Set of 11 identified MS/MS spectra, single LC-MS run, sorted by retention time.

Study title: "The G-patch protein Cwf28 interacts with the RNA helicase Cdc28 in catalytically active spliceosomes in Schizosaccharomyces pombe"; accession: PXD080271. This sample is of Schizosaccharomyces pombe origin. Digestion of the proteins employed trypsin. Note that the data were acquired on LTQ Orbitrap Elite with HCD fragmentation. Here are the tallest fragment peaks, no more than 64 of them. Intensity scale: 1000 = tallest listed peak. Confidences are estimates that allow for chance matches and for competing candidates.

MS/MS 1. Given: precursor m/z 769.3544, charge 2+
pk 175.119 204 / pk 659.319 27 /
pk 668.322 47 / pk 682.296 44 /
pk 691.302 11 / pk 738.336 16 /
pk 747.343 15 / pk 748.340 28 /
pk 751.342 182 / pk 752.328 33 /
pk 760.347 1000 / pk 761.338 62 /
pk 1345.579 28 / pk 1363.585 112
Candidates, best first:
1) SDRYTERENPDR (fairly high, 90%)
Explained peaks:
| m/z | ion |
|---|---|
| 175.119 | y1 |
| 668.322 | y10++ |
| 1363.585 | b11 |
| 682.296 | b11++ |
| 659.319 | y10-H2O++ |
| 1345.579 | b11-H2O |
| 760.347 | precursor-H2O++ |

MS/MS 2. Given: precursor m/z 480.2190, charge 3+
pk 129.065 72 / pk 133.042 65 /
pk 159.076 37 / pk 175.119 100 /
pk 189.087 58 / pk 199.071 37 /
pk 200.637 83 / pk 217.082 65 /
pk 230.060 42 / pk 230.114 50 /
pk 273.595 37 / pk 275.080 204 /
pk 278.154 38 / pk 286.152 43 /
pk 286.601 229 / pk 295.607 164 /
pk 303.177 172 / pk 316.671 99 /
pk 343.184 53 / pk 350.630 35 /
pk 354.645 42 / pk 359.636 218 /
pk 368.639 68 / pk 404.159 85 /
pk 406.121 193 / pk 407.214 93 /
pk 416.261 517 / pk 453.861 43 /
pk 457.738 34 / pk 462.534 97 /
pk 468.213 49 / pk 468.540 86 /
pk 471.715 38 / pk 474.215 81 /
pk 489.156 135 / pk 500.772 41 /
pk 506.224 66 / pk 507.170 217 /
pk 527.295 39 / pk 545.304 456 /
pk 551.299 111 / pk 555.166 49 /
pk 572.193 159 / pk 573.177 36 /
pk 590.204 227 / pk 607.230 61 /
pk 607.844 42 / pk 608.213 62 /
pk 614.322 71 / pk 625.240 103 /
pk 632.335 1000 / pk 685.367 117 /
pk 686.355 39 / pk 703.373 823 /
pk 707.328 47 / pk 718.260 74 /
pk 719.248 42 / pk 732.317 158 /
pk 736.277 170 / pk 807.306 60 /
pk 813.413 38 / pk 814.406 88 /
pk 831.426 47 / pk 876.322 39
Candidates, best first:
1) C[Carbamidomethyl]NMTTQASELQR (high, 99%)
Explained peaks:
| m/z | ion |
|---|---|
| 175.119 | y1 |
| 303.177 | y2 |
| 416.261 | y3 |
| 545.304 | y4 |
| 632.335 | y5 |
| 316.671 | y5++ |
| 703.373 | y6 |
| 831.426 | y7 |
| 275.080 | b2 |
| 406.121 | b3 |
| 507.170 | b4 |
| 608.213 | b5 |
| 736.277 | b6 |
| 807.306 | b7 |
| 286.152 | y2-NH3 |
| 527.295 | y4-H2O |
| 614.322 | y5-H2O |
| 685.367 | y6-H2O |
| 343.184 | y6-H2O++ |
| 813.413 | y7-H2O |
| 814.406 | y7-NH3 |
| 407.214 | y7-H2O++ |
| 457.738 | y8-H2O++ |
| 489.156 | b4-H2O |
| 590.204 | b5-H2O |
| 718.260 | b6-H2O |
| 719.248 | b6-NH3 |
| 133.042 | a1 |
| 474.215 | precursor-H2O+++ |
| 159.076 | int(AS) |
| 189.087 | int(SE-CO) |
| 199.071 | int(SE-H2O) |
| 217.082 | int(SE) |
| 230.114 | int(TQ) |

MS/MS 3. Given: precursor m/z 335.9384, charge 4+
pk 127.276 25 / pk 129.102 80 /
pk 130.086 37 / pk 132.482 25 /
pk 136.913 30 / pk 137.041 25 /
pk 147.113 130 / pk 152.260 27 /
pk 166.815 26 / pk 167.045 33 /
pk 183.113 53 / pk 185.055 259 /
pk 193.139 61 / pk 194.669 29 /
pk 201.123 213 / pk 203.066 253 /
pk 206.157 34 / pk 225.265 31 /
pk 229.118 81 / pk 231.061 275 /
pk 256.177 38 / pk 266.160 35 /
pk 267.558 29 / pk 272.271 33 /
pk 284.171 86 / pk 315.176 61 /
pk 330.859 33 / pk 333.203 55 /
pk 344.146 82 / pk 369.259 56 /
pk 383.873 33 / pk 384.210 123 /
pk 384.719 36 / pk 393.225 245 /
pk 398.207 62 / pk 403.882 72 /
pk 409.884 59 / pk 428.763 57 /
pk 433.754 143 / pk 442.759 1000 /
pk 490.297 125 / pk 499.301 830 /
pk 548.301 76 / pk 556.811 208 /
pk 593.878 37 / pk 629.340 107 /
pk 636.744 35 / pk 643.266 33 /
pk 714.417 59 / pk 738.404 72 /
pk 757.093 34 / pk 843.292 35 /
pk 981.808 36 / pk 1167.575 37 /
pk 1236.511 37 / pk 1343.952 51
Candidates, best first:
1) LDDLVRPFTHK (high, 99%)
Explained peaks:
| m/z | ion |
|---|---|
| 147.113 | y1 |
| 284.171 | y2 |
| 629.340 | y5 |
| 315.176 | y5++ |
| 393.225 | y6++ |
| 442.759 | y7++ |
| 499.301 | y8++ |
| 333.203 | y8+++ |
| 556.811 | y9++ |
| 409.884 | y10+++ |
| 229.118 | b2 |
| 344.146 | b3 |
| 129.102 | y1-H2O |
| 130.086 | y1-NH3 |
| 266.160 | y2-H2O |
| 433.754 | y7-H2O++ |
| 490.297 | y8-H2O++ |
| 548.301 | y9-NH3++ |
| 201.123 | a2 |
| 203.066 | int(DD-CO) |
| 231.061 | int(DD) |
| 256.177 | int(VR) |
| 369.259 | int(LVR) |

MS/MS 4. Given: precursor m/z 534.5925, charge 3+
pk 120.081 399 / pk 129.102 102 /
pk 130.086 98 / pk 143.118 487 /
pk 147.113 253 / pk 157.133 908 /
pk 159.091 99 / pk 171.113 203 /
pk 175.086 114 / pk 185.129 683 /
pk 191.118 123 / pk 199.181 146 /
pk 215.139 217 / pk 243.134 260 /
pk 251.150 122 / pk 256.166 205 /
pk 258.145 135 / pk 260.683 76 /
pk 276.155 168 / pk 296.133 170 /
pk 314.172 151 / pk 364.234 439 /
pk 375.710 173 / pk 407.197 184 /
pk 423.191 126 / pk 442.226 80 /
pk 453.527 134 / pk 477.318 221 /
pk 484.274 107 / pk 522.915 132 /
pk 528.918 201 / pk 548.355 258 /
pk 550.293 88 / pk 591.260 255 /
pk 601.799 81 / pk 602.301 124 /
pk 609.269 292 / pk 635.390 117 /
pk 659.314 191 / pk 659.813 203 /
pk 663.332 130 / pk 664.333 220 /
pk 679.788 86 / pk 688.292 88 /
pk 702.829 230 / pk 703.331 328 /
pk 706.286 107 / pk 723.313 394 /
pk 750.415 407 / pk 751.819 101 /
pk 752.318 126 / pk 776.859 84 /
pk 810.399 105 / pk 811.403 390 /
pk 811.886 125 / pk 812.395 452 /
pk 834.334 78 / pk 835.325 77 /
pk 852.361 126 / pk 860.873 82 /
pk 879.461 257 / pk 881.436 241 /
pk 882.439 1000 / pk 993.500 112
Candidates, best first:
1) IIHIASDENWM[Oxidation]EK (fairly high, 95%)
Explained peaks:
| m/z | ion |
|---|---|
| 147.113 | y1 |
| 276.155 | y2 |
| 423.191 | y3 |
| 609.269 | y4 |
| 723.313 | y5 |
| 852.361 | y6 |
| 364.234 | b3 |
| 477.318 | b4 |
| 548.355 | b5 |
| 635.390 | b6 |
| 750.415 | b7 |
| 375.710 | b7++ |
| 879.461 | b8 |
| 993.500 | b9 |
| 129.102 | y1-H2O |
| 130.086 | y1-NH3 |
| 258.145 | y2-H2O |
| 591.260 | y4-H2O |
| 296.133 | y4-H2O++ |
| 659.314 | y5-CH4SO |
| 706.286 | y5-NH3 |
| 835.325 | y6-NH3 |
| 679.788 | y11-NH3++ |
| 199.181 | a2 |
| 528.918 | precursor-NH3+++ |
| 159.091 | imm. W |
Likely co-fragmented peptide: ALAFNSISDK [z=2] - b2 185.129, b3 256.166, y6 663.332, y7 810.399, y8 881.436

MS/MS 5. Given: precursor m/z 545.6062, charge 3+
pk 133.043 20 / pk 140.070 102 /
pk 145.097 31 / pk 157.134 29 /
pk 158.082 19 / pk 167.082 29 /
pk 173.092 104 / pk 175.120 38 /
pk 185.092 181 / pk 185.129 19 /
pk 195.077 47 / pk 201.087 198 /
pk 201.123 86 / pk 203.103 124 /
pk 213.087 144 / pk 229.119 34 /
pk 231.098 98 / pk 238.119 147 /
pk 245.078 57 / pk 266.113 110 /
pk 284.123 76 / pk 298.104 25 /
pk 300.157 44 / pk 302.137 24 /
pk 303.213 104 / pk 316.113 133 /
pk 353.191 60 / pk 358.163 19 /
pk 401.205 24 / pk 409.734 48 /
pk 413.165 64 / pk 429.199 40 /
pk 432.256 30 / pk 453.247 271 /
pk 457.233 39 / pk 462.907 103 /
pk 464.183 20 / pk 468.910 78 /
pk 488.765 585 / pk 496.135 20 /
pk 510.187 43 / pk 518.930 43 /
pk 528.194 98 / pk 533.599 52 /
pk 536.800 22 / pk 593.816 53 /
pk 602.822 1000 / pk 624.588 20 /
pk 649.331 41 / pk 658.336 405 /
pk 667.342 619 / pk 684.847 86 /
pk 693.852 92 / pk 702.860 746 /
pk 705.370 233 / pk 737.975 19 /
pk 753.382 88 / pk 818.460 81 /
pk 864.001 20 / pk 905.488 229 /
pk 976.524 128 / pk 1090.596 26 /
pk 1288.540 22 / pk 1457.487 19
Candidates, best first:
1) ETAEDLASLC[Carbamidomethyl]IEKR (high, 99%)
Explained peaks:
| m/z | ion |
|---|---|
| 175.120 | y1 |
| 303.213 | y2 |
| 432.256 | y3 |
| 705.370 | y5 |
| 353.191 | y5++ |
| 818.460 | y6 |
| 409.734 | y6++ |
| 905.488 | y7 |
| 453.247 | y7++ |
| 976.524 | y8 |
| 488.765 | y8++ |
| 602.822 | y10++ |
| 667.342 | y11++ |
| 702.860 | y12++ |
| 468.910 | y12+++ |
| 753.382 | y13++ |
| 231.098 | b2 |
| 302.137 | b3 |
| 593.816 | y10-H2O++ |
| 658.336 | y11-H2O++ |
| 693.852 | y12-H2O++ |
| 213.087 | b2-H2O |
| 284.123 | b3-H2O |
| 413.165 | b4-H2O |
| 528.194 | b5-H2O |
| 203.103 | a2 |
| 145.097 | int(TA-CO) |
| 157.134 | int(LA-CO) |
| 173.092 | int(TA) |
| 185.129 | int(LA) |
| 201.087 | int(AE) |
| 201.123 | int(SL) |
| 229.119 | int(DL) |
| 245.078 | int(ED) |
| 298.104 | int(AED-H2O) |
| 300.157 | int(DLA) |
| 316.113 | int(AED) |
| 358.163 | int(EDL) |
| 429.199 | int(AEDL) |
| 133.043 | imm. C(cam) |

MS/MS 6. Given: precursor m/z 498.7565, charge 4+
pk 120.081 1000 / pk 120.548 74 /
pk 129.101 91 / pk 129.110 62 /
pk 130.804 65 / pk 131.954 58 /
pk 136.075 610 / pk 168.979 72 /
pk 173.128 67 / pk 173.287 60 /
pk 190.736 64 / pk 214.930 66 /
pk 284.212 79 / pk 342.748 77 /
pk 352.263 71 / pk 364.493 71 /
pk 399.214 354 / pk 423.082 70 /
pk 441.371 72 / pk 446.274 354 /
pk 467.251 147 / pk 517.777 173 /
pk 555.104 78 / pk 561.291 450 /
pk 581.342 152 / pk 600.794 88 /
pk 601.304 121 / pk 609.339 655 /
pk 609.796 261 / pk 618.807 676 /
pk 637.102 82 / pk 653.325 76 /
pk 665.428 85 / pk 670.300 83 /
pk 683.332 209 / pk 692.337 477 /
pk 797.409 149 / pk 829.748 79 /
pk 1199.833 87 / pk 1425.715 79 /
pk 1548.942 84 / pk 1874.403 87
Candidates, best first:
1) KGLFYFDSTYRPC[Carbamidomethyl]PLK (fairly high, 90%)
Explained peaks:
| m/z | ion |
|---|---|
| 467.251 | y7++ |
| 517.777 | y8++ |
| 561.291 | y9++ |
| 618.807 | y10++ |
| 692.337 | y11++ |
| 446.274 | b4 |
| 609.339 | b5 |
| 129.101 | y1-H2O |
| 609.796 | y10-H2O++ |
| 683.332 | y11-H2O++ |
| 581.342 | a5 |
| 120.081 | imm. F |
| 136.075 | imm. Y |

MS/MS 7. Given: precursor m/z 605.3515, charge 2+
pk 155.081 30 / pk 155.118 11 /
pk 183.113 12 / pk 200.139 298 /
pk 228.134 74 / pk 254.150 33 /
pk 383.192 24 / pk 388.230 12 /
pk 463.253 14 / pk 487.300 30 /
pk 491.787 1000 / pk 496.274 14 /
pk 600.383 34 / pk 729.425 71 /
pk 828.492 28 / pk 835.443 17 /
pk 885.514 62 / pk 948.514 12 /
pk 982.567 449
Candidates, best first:
1) NIPGVEIVNVR (high, 99%)
Explained peaks:
| m/z | ion |
|---|---|
| 388.230 | y3 |
| 487.300 | y4 |
| 600.383 | y5 |
| 729.425 | y6 |
| 828.492 | y7 |
| 885.514 | y8 |
| 982.567 | y9 |
| 491.787 | y9++ |
| 228.134 | b2 |
| 200.139 | a2 |
| 155.081 | int(PG) |
| 254.150 | int(PGV) |
| 383.192 | int(PGVE) |
| 496.274 | int(PGVEI) |

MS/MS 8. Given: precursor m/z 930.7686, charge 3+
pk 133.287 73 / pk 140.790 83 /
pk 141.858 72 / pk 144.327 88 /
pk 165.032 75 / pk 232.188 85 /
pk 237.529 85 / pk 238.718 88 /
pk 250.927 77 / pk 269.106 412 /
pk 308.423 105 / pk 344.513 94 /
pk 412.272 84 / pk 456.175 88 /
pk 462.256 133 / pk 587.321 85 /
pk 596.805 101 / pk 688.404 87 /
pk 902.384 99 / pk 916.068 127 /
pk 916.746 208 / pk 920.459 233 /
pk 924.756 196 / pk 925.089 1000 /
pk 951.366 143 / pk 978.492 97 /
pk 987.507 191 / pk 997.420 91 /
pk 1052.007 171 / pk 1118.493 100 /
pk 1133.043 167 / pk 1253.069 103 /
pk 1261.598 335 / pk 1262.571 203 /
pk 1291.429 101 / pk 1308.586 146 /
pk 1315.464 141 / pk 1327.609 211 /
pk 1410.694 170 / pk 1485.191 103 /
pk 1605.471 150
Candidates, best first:
1) HMEQYFDINSSLNSHNGQSLLAER (fairly high, 90%)
Explained peaks:
| m/z | ion |
|---|---|
| 688.404 | y6 |
| 987.507 | y9 |
| 920.459 | y17++ |
| 1133.043 | y20++ |
| 1261.598 | y22++ |
| 269.106 | b2 |
| 951.366 | b7 |
| 902.384 | b15++ |
| 1308.586 | b23++ |
| 1253.069 | y22-NH3++ |
| 924.756 | precursor-H2O+++ |
| 925.089 | precursor-NH3+++ |

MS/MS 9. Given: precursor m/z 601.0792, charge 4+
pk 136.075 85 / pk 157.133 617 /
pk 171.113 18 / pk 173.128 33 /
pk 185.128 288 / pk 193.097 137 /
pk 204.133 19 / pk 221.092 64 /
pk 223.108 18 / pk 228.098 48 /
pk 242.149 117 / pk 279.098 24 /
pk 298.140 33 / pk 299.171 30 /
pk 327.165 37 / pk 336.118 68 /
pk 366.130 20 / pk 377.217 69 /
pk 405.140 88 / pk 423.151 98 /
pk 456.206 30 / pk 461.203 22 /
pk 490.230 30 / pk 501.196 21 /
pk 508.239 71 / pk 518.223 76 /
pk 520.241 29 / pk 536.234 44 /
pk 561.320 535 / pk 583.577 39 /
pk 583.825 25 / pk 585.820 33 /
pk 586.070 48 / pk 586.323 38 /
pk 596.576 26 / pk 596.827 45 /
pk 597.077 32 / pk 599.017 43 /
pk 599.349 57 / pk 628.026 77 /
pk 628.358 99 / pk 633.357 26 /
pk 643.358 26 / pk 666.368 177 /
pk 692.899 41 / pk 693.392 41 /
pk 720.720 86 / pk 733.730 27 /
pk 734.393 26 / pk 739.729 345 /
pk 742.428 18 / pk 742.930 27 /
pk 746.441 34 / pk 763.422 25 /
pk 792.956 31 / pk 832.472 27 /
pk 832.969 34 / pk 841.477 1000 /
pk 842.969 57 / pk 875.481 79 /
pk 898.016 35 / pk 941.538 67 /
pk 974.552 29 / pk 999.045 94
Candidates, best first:
1) ALGYDSIPTVVVAASRPERPFR (fairly high, 90%)
Explained peaks:
| m/z | ion |
|---|---|
| 643.358 | y11++ |
| 692.899 | y12++ |
| 742.428 | y13++ |
| 792.956 | y14++ |
| 841.477 | y15++ |
| 561.320 | y15+++ |
| 898.016 | y16++ |
| 599.017 | y16+++ |
| 941.538 | y17++ |
| 628.026 | y17+++ |
| 999.045 | y18++ |
| 666.368 | y18+++ |
| 720.720 | y19+++ |
| 739.729 | y20+++ |
| 185.128 | b2 |
| 242.149 | b3 |
| 520.241 | b5 |
| 832.472 | y15-H2O++ |
| 832.969 | y15-NH3++ |
| 157.133 | a2 |
| 596.576 | precursor-H2O++++ |
| 596.827 | precursor-NH3++++ |
| 171.113 | int(LG) |
| 193.097 | int(GY-CO) |
| 221.092 | int(GY) |
| 279.098 | int(YD) |
| 336.118 | int(GYD) |
| 366.130 | int(YDS) |
| 423.151 | int(GYDS) |
| 136.075 | imm. Y |
| 597.077 | precursor-NH3++++ isotope |
| 599.349 | y16+++ isotope |
| 628.358 | y17+++ isotope |
| 742.930 | y13++ isotope |

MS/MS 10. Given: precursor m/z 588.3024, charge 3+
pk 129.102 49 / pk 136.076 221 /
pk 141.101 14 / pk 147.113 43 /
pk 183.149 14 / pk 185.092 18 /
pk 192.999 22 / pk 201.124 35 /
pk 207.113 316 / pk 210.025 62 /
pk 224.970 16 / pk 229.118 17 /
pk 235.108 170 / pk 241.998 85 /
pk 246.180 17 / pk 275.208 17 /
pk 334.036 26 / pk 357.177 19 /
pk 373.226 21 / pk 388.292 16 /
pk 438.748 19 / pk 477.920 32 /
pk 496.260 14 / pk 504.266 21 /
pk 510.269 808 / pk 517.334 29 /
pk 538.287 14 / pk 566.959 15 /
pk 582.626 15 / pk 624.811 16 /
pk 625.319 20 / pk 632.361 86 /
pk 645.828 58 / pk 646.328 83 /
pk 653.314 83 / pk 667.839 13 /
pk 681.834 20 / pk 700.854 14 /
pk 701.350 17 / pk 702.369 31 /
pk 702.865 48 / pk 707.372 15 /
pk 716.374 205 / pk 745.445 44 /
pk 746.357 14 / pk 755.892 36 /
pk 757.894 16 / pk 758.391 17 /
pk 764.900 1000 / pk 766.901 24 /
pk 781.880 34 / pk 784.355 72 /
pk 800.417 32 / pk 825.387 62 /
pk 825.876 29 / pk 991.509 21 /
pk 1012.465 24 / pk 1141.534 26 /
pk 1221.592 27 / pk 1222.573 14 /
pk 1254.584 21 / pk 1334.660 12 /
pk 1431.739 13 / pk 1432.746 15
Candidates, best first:
1) YAPPLTEDMLDELKK (high, 99%)
Explained peaks:
| m/z | ion |
|---|---|
| 147.113 | y1 |
| 275.208 | y2 |
| 388.292 | y3 |
| 517.334 | y4 |
| 632.361 | y5 |
| 745.445 | y6 |
| 373.226 | y6++ |
| 438.748 | y7++ |
| 991.509 | y8 |
| 496.260 | y8++ |
| 1221.592 | y10 |
| 1431.739 | y12 |
| 716.374 | y12++ |
| 477.920 | y12+++ |
| 764.900 | y13++ |
| 510.269 | y13+++ |
| 800.417 | y14++ |
| 235.108 | b2 |
| 129.102 | y1-H2O |
| 707.372 | y12-H2O++ |
| 755.892 | y13-H2O++ |
| 207.113 | a2 |
| 582.626 | precursor-NH3+++ |
| 201.124 | int(LD-CO) |
| 229.118 | int(LD) |
| 538.287 | int(PPLTE) |
| 653.314 | int(PPLTED) |
| 136.076 | imm. Y |
| 1432.746 | y12 isotope |

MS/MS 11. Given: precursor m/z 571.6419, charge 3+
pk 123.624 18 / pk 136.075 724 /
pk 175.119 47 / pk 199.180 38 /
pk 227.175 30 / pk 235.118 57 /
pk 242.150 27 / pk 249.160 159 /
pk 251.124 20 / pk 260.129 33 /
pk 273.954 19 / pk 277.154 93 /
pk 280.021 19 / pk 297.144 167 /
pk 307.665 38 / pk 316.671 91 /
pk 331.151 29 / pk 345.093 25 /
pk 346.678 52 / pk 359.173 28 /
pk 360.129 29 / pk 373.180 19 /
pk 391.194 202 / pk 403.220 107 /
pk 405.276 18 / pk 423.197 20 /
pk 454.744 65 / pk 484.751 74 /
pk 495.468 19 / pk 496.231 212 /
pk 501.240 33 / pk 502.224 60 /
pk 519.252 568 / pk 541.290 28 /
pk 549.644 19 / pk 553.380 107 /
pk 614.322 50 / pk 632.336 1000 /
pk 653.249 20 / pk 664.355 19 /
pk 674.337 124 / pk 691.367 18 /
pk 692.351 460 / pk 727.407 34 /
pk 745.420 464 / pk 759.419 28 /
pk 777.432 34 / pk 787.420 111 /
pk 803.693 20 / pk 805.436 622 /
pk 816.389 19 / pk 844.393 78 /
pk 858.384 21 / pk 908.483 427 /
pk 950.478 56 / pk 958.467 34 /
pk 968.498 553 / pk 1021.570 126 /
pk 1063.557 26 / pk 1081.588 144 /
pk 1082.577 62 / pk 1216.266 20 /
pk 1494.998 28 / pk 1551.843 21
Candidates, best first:
1) HPNFPVLYILQSER (high, 99%)
Explained peaks:
| m/z | ion |
|---|---|
| 175.119 | y1 |
| 391.194 | y3 |
| 519.252 | y4 |
| 260.129 | y4++ |
| 632.336 | y5 |
| 316.671 | y5++ |
| 745.420 | y6 |
| 908.483 | y7 |
| 454.744 | y7++ |
| 1021.570 | y8 |
| 235.118 | b2 |
| 496.231 | b4 |
| 297.144 | b5++ |
| 692.351 | b6 |
| 346.678 | b6++ |
| 805.436 | b7 |
| 403.220 | b7++ |
| 968.498 | b8 |
| 484.751 | b8++ |
| 1081.588 | b9 |
| 541.290 | b9++ |
| 373.180 | y3-H2O |
| 501.240 | y4-H2O |
| 502.224 | y4-NH3 |
| 251.124 | y4-H2O++ |
| 614.322 | y5-H2O |
| 307.665 | y5-H2O++ |
| 727.407 | y6-H2O |
| 331.151 | b3-H2O |
| 674.337 | b6-H2O |
| 787.420 | b7-H2O |
| 950.478 | b8-H2O |
| 664.355 | a6 |
| 199.180 | int(IL-CO) |
| 227.175 | int(IL) |
| 242.150 | int(LQ) |
| 249.160 | int(LY-CO) |
| 277.154 | int(LY) |
| 359.173 | int(PNF) |
| 136.075 | imm. Y |